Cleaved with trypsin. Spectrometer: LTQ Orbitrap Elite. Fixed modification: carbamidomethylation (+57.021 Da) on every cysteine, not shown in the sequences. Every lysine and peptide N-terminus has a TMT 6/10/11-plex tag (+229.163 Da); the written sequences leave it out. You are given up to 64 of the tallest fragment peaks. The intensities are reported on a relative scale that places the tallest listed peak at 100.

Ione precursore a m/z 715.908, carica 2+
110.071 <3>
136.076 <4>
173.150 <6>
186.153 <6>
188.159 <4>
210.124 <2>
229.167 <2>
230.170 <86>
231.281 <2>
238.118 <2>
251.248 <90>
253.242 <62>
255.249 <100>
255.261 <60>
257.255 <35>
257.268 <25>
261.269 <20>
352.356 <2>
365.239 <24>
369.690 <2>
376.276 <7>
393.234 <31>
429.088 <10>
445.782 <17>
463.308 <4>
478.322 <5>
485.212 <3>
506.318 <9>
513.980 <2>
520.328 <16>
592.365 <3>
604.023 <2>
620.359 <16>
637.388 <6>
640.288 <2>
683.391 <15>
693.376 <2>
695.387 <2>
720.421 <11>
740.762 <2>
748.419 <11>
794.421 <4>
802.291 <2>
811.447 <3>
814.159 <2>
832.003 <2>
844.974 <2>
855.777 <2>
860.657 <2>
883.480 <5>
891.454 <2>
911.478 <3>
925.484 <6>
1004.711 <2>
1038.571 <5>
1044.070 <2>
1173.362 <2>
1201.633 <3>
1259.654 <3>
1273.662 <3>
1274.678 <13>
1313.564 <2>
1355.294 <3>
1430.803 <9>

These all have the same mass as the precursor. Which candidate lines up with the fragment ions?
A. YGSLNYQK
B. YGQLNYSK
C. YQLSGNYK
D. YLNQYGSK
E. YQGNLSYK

D, namely YLNQYGSK. b and y ions that find a matching peak: 3 for A, 4 for B, 3 for C, 12 for D and 3 for E.

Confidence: 0.99
What each peak is: 136.076: imm. Y; 230.170: cleaved tag; 365.239: a1; 376.276: y1; 393.234: b1; 463.308: y2; 478.322: a2; 506.318: b2; 520.328: y3; 592.365: a3; 620.359: b3; 683.391: y4; 720.421: a4; 748.419: b4; 794.421: y5-NH3; 811.447: y5; 883.480: a5; 911.478: b5; 925.484: y6; 1038.571: y7; 1430.803: precursor